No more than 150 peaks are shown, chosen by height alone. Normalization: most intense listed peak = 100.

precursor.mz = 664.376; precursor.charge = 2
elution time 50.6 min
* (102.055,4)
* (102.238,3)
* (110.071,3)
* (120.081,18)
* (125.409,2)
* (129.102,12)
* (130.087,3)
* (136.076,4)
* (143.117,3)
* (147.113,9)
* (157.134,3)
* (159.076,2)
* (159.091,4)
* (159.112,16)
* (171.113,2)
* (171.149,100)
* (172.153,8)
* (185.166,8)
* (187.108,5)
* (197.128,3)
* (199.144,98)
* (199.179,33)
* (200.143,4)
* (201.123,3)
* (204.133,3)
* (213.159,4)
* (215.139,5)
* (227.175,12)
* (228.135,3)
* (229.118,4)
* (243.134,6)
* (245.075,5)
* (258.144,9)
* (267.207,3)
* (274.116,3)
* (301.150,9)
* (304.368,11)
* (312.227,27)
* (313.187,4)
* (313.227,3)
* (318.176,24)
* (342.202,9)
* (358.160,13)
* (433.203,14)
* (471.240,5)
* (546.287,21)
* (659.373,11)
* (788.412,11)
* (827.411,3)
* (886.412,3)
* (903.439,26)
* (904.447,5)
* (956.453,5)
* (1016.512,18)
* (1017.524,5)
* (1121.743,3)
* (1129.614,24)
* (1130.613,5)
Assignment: VVLLDELLDNGK
Confidence in the match: near certain
Next best: none found
Chemical formula: C59H102N14O20; Explained intensity: 80%; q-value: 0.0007; Neutral mass: 1326.737 Da; Stretches of unproven order: none
Peak annotations:
ion	m/z
imm E	102.055
y1-H2O	129.102
y1-NH3	130.087
y1	147.113
a2	171.149
a2 13C	172.153
VL-CO internal	185.166
y2-NH3	187.108
b2	199.144
LL-CO internal	199.179
LD-CO internal	201.123
y2	204.133
VL internal	213.159
EL-CO internal	215.139
LL internal	227.175
LD internal	229.118
EL internal	243.134
DE internal	245.075
y3-NH3	301.150
b3	312.227
b3 13C	313.227
y3	318.176
LLD internal	342.202
LDE internal	358.160
y4	433.203
LLDE internal	471.240
y5	546.287
y6	659.373
y7	788.412
y8-NH3	886.412
y8	903.439
y8 13C	904.447
y10	1129.614
y10 13C	1130.613

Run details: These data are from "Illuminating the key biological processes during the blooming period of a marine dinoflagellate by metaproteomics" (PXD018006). Sample source (organism): Prorocentrum donghaiense. Sample details: material: cells (field phytoplankton); setting: coastal sea, dinoflagellate bloom area; extract: tryptic peptides, high-pH reversed-phase fraction. Proteolysis was carried out with trypsin. Spectra were acquired by HCD fragmentation; the instrument was Q Exactive HF.